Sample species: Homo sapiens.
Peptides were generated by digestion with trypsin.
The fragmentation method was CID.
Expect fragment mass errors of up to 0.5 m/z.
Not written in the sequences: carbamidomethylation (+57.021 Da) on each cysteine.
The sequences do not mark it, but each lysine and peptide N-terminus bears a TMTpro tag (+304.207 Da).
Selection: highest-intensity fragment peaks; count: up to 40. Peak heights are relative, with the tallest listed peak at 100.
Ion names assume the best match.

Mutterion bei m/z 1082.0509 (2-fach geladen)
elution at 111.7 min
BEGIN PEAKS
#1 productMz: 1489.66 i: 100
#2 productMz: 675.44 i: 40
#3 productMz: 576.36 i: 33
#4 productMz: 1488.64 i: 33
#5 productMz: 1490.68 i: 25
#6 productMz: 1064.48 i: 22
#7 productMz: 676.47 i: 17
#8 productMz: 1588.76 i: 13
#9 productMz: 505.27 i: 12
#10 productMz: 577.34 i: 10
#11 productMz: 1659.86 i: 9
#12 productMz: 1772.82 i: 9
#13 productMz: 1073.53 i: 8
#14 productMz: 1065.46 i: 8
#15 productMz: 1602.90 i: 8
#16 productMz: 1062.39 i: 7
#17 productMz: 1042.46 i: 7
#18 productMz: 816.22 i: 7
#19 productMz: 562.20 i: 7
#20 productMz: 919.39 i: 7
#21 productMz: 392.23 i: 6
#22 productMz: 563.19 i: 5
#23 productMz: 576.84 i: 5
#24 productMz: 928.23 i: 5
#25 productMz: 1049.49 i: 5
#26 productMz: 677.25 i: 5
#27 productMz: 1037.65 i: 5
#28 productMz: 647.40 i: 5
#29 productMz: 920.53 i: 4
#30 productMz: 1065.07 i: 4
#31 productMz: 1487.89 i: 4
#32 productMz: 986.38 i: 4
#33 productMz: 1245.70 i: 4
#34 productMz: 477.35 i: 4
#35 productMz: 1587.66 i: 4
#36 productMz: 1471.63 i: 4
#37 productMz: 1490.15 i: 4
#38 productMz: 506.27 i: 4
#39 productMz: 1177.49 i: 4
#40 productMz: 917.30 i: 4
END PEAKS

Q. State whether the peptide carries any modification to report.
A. The answer is no.

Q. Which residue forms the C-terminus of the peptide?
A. R = arginine.

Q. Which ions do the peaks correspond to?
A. {"b1": 392.23, "a2": 477.35, "b2": 505.27, "b2 13C": 506.27, "y4": 562.20, "b3": 576.36, "a4": 647.40, "b4": 675.44, "b4 13C": 676.47, "y5": 677.25, "y7": 919.39, "y7 13C": 920.53, "y9": 1177.49, "y12-NH3": 1471.63, "y12": 1488.64, "y13": 1587.66}

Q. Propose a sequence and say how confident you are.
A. SLAVPTIEELEDEEER
Match probability: 99%

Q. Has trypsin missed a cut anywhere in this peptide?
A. Missed cleavages: none.

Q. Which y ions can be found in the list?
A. y4, y5, y7, y9, y12 and y13.

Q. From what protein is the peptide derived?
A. U3 small nucleolar RNA-associated protein 14 homolog A (UTP14A, Q9BVJ6), residues 574 to 589.